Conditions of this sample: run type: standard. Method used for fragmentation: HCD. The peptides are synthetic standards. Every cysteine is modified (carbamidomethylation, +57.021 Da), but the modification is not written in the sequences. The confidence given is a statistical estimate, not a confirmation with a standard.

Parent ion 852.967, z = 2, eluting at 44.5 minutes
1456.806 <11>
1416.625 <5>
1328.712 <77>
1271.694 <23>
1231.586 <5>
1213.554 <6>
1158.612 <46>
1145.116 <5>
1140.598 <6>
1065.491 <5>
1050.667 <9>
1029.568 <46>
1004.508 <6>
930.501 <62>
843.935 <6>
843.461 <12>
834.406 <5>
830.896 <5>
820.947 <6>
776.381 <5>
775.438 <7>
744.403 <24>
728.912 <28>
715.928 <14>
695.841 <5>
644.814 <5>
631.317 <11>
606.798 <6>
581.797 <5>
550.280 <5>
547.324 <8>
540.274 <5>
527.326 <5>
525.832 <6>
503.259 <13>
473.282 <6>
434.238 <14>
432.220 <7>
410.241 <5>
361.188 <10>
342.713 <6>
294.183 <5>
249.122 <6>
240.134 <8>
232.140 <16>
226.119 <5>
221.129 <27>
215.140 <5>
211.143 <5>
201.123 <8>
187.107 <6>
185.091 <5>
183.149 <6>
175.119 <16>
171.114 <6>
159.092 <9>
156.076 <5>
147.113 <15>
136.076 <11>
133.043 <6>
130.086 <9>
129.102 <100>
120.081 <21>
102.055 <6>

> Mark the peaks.
| m/z | ion |
|---|---|
| 175.119 | y_1 |
| 232.140 | y_2 |
| 361.188 | y_3 |
| 432.220 | y_4 |
| 503.259 | y_5 |
| 631.317 | y_6 |
| 744.403 | y_7 |
| 843.461 | y_8 |
| 930.501 | y_9 |
| 1029.568 | y_10 |
| 1158.612 | y_11 |
| 1271.694 | y_12 |
| 1328.712 | y_13 |
| 1456.806 | y_14 |
| 728.912 | y_14^2 |
| 249.122 | b_2 |
| 434.238 | b_4 |
| 547.324 | b_5 |
| 775.438 | b_7 |
| 1140.598 | y_11-H2O |
| 221.129 | a_2 |
| 171.114 | internal GL |
| 187.107 | internal VS |
| 102.055 | immonium E |
| 120.081 | immonium F |

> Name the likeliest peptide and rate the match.
TFKGLEVSVLQAAEGR [0.99]

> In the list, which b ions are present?
b2, b4, b5 and b7.

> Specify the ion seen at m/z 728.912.
Peak m/z 728.912 -> y_14^2: the last 14 residues (KGLEVSVLQAAEGR), charge 2+.

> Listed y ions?
y1, y2, y3, y4, y5, y6, y7, y8, y9, y10, y11, y12, y13 and y14.